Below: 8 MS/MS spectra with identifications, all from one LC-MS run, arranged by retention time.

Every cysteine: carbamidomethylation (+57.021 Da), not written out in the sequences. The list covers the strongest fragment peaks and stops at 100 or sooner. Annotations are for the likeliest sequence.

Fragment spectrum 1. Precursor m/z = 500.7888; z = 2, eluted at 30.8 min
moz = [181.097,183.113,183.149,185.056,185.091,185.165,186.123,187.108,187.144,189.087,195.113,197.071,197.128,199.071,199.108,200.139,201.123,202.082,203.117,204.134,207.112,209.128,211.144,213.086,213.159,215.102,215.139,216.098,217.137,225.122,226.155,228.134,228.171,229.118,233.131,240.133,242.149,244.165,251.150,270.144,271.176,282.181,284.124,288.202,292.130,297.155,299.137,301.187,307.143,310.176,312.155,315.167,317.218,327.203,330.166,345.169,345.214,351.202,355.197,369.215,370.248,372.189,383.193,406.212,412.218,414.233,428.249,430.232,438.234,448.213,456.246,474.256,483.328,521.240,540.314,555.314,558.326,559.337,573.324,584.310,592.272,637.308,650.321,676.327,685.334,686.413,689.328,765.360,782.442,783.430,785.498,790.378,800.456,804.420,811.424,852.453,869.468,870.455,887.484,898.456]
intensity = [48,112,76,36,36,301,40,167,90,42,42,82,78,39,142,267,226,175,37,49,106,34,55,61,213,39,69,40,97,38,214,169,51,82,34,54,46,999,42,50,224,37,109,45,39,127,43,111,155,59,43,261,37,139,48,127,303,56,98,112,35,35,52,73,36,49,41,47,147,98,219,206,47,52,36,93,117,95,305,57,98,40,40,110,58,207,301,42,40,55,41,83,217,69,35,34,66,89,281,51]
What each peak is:
- y2, 244.165
- y5, 573.324
- y3, 345.214
- y8, 887.484
- b3, 315.167
- b2, 201.123
- y4-H2O, 456.246
- y7, 800.456
- y2-H2O, 226.155
- y6, 686.413
- y4, 474.256
- y3-H2O, 327.203
- b3-H2O, 297.155
- b2-H2O, 183.113
- y5-H2O, 555.314
- y8-NH3, 870.455
- y4-NH3++, 229.118
- y8-H2O, 869.468
- y7-NH3, 783.430
- int(SNLV), 414.233
- int(VET), 330.166
- int(VET-H2O), 312.155
- b4, 428.249
- y7-H2O, 782.442
Proposed sequence: LSNLVETPK
Match confidence: 0.99
Explained intensity: 42% | Precursor neutral mass: 999.563 Da

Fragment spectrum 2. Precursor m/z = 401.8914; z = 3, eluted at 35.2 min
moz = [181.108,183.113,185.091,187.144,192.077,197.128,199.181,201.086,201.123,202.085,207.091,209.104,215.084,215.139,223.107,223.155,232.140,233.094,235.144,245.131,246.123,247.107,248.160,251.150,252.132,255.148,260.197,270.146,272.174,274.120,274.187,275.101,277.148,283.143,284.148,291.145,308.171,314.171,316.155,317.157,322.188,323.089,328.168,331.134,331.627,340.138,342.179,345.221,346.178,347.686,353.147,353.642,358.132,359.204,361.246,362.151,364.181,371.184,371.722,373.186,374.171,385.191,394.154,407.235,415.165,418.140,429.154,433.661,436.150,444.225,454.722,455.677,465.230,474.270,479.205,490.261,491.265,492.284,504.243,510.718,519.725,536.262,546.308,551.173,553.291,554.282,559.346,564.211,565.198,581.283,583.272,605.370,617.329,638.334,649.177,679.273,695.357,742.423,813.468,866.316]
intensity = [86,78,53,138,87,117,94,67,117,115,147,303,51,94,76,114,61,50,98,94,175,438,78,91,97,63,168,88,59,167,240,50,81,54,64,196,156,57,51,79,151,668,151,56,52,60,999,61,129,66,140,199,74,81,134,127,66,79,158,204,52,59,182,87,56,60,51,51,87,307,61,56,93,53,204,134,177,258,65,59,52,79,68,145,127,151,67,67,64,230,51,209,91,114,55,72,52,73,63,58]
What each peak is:
- b4-H2O, 444.225
- y4, 492.284
- b5-H2O, 581.283
- y5, 605.370
- b3-H2O, 373.186
- b5-H2O++, 291.145
- y2, 260.197
- b2-H2O, 274.120
- y6++, 371.722
- int(VAH), 308.171
- int(AHI), 322.188
- int(IMT-H2O), 328.168
- y3, 361.246
- int(IMT), 346.178
- y7++, 407.235
- y9+++, 359.204
- y6, 742.423
- b6-H2O++, 347.686
- y7, 813.468
- y4-H2O, 474.270
- b3-NH3, 374.171
- b6-NH3, 695.357
- b2-NH3, 275.101
Proposed sequence: QYVAHIMTLK
Match confidence: 0.99
Explained intensity: 26% | Precursor neutral mass: 1202.652 Da

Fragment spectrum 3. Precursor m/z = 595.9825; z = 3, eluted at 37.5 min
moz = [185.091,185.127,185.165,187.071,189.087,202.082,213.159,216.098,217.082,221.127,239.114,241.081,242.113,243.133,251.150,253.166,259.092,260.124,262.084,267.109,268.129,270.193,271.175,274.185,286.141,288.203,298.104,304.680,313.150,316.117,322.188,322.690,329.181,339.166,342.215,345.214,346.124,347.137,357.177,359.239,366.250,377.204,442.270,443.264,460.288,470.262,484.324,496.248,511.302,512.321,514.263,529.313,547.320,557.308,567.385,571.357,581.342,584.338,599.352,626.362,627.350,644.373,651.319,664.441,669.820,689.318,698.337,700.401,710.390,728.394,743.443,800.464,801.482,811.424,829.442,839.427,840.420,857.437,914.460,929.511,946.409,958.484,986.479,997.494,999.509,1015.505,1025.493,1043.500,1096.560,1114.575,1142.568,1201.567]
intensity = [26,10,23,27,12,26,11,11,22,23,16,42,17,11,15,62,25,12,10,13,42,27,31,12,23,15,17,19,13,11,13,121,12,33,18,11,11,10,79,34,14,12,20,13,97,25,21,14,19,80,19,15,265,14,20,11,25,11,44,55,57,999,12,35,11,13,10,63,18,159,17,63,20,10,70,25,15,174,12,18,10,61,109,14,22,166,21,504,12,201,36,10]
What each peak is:
- y6, 644.373
- b9, 1043.500
- y5, 547.320
- a10, 1114.575
- b7, 857.437
- a9, 1015.505
- b6, 728.394
- y6++, 322.690
- b8, 986.479
- y4, 460.288
- b4, 512.321
- int(PSTA), 357.177
- a7, 829.442
- y8, 800.464
- a6, 700.401
- b2-NH3, 253.166
- a8, 958.484
- y6-NH3, 627.350
- y6-H2O, 626.362
- b5, 599.352
- int(EE-H2O), 241.081
- int(EGV-H2O), 268.129
- b10, 1142.568
- y3, 359.239
- y2-NH3, 271.175
- b2, 270.193
- int(EG), 187.071
- int(PS), 185.091
- int(EE), 259.092
- b5-H2O, 581.342
- b7-H2O, 839.427
- int(PSTAI), 470.262
- int(EGV), 286.141
- int(ES), 217.082
- b9-H2O, 1025.493
- a4, 484.324
- y3-NH3, 342.215
- b6-H2O, 710.390
- y9, 929.511
- int(STA-H2O), 242.113
- y7, 743.443
- y2, 288.203
- y5-H2O, 529.313
- b3-NH3, 366.250
- y4-NH3, 443.264
- int(ST), 189.087
- int(STA), 260.124
- int(ESE), 346.124
- int(LE), 243.133
- a5, 571.357
- int(AI), 185.127
Proposed sequence: IRLESEEEGVPSTAIR
Match confidence: 0.99
Explained intensity: 87% | Precursor neutral mass: 1784.926 Da

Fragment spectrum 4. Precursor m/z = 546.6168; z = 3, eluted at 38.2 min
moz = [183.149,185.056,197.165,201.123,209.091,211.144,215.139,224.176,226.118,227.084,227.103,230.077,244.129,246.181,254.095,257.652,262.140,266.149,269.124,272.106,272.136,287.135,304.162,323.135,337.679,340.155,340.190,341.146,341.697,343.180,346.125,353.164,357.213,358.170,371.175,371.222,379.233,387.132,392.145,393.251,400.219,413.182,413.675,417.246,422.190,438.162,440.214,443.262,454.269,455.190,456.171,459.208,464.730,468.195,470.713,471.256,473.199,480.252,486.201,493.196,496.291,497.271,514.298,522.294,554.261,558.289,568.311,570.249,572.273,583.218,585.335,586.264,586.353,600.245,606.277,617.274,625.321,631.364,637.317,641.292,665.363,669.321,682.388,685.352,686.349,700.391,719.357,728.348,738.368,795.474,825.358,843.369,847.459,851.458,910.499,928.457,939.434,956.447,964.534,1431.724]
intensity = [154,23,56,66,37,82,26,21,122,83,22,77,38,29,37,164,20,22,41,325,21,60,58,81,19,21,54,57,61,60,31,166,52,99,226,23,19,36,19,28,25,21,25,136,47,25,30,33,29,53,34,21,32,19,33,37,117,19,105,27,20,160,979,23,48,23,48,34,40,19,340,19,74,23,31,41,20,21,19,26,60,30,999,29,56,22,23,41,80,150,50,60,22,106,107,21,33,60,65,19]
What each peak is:
- y5, 682.388
- y6, 795.474
- y7, 910.499
- y5++, 341.697
- b7, 843.369
- y5-NH3, 665.363
- b8, 956.447
- b7-H2O, 825.358
- b4, 554.261
- b7++, 422.190
- b6, 728.348
- b4-NH3++, 269.124
- b8-NH3, 939.434
- b5, 641.292
- b7-NH3++, 413.675
- b7-H2O++, 413.182
Proposed sequence: SFRYSSDLIRHEK
Match confidence: 0.85
Not ruled out: other (0.15)
Explained intensity: 24% | Precursor neutral mass: 1636.829 Da

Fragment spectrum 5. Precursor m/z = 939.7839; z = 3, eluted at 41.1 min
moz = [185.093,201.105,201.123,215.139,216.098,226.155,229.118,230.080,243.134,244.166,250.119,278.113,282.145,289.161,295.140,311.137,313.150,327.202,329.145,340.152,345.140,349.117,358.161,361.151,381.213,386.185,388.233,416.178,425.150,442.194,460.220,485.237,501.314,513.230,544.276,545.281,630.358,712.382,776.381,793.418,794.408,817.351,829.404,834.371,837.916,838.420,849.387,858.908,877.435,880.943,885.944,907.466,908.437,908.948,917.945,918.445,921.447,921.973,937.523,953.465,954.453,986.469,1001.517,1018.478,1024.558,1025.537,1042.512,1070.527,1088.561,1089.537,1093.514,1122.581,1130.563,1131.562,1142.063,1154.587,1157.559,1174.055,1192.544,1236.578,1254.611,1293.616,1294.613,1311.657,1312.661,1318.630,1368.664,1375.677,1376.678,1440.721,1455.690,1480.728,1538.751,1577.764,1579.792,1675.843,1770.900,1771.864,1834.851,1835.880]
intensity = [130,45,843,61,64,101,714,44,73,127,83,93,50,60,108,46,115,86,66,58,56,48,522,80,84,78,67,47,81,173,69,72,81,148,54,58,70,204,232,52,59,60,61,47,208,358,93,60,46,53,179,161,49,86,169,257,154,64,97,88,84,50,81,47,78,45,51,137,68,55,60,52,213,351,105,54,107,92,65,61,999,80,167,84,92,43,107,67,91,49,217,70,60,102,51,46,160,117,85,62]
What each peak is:
- a2, 201.123
- b2, 229.118
- b3, 358.161
- y16++ isotope, 918.445
- y6, 776.381
- y6-CH4SO, 712.382
- y16-CH4SO++, 885.944
- int(PSQE), 442.194
- y16++, 917.945
- int(PSQEA), 513.230
- y2, 244.166
- int(PSQ), 313.150
- int(PSQ-H2O), 295.140
- y21-CH4SO++, 1142.063
- y2-H2O, 226.155
- y8-CH4SO, 937.523
- y21++, 1174.055
- y12 isotope, 1376.678
- y17++, 953.465
- y3-CH4SO, 327.202
- y16-H2O++, 908.948
- y8, 1001.517
- int(KPC), 386.185
- y9-CH4SO, 1024.558
- int(PSFQ), 460.220
- y9, 1088.561
- y12, 1375.677
- int(QEA), 329.145
- b3-H2O, 340.152
- int(SQE), 345.140
- int(SQEA), 416.178
- int(QEA-H2O), 311.137
Proposed sequence: DLELPSQEAPSFQGTESPKPCKM[Oxidation]PK
Match confidence: 0.90
Explained intensity: 43% | Precursor neutral mass: 2816.330 Da

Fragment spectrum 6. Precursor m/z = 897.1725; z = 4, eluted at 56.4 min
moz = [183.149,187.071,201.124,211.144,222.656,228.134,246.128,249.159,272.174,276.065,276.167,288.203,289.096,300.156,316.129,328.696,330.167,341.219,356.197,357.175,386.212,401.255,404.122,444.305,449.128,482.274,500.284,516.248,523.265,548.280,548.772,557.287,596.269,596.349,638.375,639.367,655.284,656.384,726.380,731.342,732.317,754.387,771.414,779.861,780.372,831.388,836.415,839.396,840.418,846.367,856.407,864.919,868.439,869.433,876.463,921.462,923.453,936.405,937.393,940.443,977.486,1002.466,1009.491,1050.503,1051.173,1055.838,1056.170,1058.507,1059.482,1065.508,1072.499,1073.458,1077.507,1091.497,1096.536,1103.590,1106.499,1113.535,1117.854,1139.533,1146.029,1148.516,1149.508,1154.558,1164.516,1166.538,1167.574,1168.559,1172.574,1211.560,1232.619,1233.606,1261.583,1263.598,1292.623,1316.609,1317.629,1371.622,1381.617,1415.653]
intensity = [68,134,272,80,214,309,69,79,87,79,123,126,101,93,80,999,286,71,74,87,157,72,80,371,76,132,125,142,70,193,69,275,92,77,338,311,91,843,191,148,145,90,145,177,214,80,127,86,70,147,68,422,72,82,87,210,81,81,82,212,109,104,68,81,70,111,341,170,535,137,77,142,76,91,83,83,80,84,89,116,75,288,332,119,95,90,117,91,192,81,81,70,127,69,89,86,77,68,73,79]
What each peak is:
- y5++, 328.696
- y5, 656.384
- y15++, 864.919
- y3, 444.305
- y5-H2O, 638.375
- b3, 228.134
- y9++, 557.287
- y3++, 222.656
- y16++, 921.462
- y9-H2O++, 548.280
- y13++, 779.861
- y6++, 386.212
- y6, 771.414
- y18++, 1065.508
- int(GE), 187.071
- int(PDLR), 482.274
- y14++, 836.415
- b11, 1167.574
- int(CQ), 289.096
- y6-NH3, 754.387
- b4, 357.175
- y9-NH3, 1096.536
- b11-CH4SO, 1103.590
- y10-NH3, 1211.560
- b12-CH4SO, 1232.619
- int(PL), 211.144
- int(CDQ), 404.122
- int(CD), 276.065
- int(CCQ), 449.128
- int(LGLG), 341.219
- y9-NH3++, 548.772
- y15-NH3++, 856.407
- int(PL-CO), 183.149
Proposed sequence: AVGEPM[Oxidation]RPLAEECCQLGLGLCDQVDDPDLRR
Match confidence: 0.90
Explained intensity: 44% | Precursor neutral mass: 3584.661 Da

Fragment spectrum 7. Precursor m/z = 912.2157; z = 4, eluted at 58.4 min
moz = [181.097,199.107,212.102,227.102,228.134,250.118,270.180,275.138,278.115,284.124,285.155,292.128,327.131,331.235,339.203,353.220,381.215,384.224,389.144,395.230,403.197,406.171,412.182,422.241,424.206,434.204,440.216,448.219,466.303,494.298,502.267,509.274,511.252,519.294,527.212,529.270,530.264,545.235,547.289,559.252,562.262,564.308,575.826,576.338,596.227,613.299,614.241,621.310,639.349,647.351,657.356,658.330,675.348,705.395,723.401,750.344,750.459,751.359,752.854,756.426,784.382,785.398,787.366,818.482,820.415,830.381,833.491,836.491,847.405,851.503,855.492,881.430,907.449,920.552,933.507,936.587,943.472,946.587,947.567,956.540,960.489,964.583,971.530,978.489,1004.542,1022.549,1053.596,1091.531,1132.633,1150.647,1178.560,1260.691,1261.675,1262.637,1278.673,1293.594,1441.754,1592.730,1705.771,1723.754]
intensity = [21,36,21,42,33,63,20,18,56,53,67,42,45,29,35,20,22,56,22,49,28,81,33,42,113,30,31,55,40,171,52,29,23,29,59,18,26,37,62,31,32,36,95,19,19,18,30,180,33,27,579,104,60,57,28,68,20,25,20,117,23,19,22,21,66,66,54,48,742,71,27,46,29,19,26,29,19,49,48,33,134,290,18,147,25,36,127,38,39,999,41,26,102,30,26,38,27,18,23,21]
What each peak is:
- y7, 847.405
- b9, 964.583
- y5, 621.310
- y8, 960.489
- y7++, 424.206
- b8, 851.503
- y7-NH3, 830.381
- int(PGEQD), 527.212
- b8-H2O, 833.491
- int(PGE), 284.124
- int(PPNL), 422.241
- y10, 1178.560
- y9, 1091.531
- y11, 1293.594
- int(PGEQ), 412.182
- int(PEGFQ), 559.252
- int(PGEQDS), 614.241
- a9, 936.587
- int(PPNLS), 509.274
- y8-NH3, 943.472
- b18++, 971.530
Proposed sequence: KPPNLSITIPPPEKETQAPGEQDSMLPEGFQNR
Match confidence: 0.90
Explained intensity: 30% | Precursor neutral mass: 3644.834 Da

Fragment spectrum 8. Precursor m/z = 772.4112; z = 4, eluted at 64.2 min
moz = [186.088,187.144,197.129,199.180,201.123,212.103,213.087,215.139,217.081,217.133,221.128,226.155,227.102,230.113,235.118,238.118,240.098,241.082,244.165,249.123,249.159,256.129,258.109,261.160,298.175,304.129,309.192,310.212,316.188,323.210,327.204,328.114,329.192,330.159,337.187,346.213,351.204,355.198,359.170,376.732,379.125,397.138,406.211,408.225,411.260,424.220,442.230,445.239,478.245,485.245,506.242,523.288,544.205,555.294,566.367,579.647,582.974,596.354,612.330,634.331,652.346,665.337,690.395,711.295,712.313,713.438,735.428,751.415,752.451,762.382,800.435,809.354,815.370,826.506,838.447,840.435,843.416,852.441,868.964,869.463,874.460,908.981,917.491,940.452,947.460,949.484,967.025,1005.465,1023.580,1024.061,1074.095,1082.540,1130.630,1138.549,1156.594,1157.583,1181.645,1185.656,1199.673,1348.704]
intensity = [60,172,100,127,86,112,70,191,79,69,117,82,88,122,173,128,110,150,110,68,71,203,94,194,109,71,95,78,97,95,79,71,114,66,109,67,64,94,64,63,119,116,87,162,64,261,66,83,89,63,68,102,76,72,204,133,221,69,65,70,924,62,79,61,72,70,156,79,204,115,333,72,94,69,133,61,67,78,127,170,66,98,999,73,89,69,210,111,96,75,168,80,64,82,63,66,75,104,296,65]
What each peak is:
- y17++, 917.491
- y15++, 800.435
- y18++, 967.025
- y7, 752.451
- y16++ isotope, 869.463
- y20++, 1074.095
- y7-NH3, 735.428
- b2-NH3, 241.082
- y16+++, 579.647
- y16++, 868.964
- a2, 230.113
- y3, 329.192
- b2-H2O, 240.098
- int(TLT-H2O), 298.175
- y17-NH3++, 908.981
- int(TLT), 316.188
- y19++, 1023.580
- b2, 258.109
- y13++, 690.395
- y9+++, 327.204
- int(IVP), 310.212
- b8, 940.452
- b7-H2O, 809.354
- b3-NH3, 328.114
- int(TIVP), 411.260
- y21++, 1130.630
- y7++, 376.732
Proposed sequence: QESSFFTLTIVPHGYTEVANIPVARPGR
Match confidence: 0.90
Explained intensity: 34% | Precursor neutral mass: 3085.616 Da

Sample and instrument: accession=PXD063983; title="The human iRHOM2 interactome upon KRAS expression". The biological source of the sample is Homo sapiens. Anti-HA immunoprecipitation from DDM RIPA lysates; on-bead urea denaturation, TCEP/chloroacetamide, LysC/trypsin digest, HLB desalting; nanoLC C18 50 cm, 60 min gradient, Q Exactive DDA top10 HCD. Conditions of this sample: material: cells (anti-HA immunoprecipitate); genotype: HA-iRhom2 wild type; treatment: GFP control; medium: DMEM high glucose with 10% FBS; extract: anti-HA pull-down, on-bead tryptic digest. Protein cleavage by trypsin. Tandem mass spectra were obtained on Q Exactive by means of HCD fragmentation.